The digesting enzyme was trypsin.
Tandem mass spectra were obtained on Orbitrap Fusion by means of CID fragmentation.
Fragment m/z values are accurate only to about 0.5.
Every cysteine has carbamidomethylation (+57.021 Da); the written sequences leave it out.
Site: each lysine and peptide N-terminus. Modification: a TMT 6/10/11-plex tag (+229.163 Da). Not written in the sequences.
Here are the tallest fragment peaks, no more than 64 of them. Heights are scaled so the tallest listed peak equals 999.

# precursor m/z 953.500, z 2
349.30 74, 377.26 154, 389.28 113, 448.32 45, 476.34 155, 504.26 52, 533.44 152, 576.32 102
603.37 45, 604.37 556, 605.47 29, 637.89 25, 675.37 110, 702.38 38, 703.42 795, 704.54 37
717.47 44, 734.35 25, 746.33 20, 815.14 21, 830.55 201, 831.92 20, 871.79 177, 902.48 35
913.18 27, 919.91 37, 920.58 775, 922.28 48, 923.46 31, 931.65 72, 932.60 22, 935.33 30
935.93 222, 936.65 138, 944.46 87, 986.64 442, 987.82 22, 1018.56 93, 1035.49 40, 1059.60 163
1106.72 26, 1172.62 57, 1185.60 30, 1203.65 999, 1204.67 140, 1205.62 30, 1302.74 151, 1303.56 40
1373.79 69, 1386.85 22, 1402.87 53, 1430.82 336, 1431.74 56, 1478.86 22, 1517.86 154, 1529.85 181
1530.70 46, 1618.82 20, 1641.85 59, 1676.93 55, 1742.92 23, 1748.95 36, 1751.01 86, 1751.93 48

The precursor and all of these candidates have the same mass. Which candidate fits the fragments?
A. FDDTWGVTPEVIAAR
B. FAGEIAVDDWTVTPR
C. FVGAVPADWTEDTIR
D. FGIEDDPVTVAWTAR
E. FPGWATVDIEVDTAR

Answer: C
Matching b and y ions: 2 for A, 3 for B, 22 for C, 8 for D and 3 for E.

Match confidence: 0.99
Matched peaks: 349.30 is a1 | 377.26 is b1 | 389.28 is y3 | 448.32 is a2 | 476.34 is b2 | 504.26 is y4 | 533.44 is b3 | 576.32 is a4 | 604.37 is b4 | 605.47 is b4+i | 703.42 is b5 | 704.54 is b5+i | 717.47 is y6-NH3 | 734.35 is y6 | 871.79 is b7 | 902.48 is y7-H2O | 920.58 is y7 | 944.46 is p-H2O(2+) | 986.64 is b8 | 987.82 is b8+i | 1018.56 is y8-NH3 | 1035.49 is y8 | 1106.72 is y9 | 1172.62 is b9 | 1185.60 is y10-H2O | 1203.65 is y10 | 1204.67 is y10+i | 1302.74 is y11 | 1303.56 is y11+i | 1373.79 is y12 | 1402.87 is b11 | 1430.82 is y13 | 1431.74 is y13+i | 1517.86 is b12 | 1529.85 is y14 | 1530.70 is y14+i | 1618.82 is b13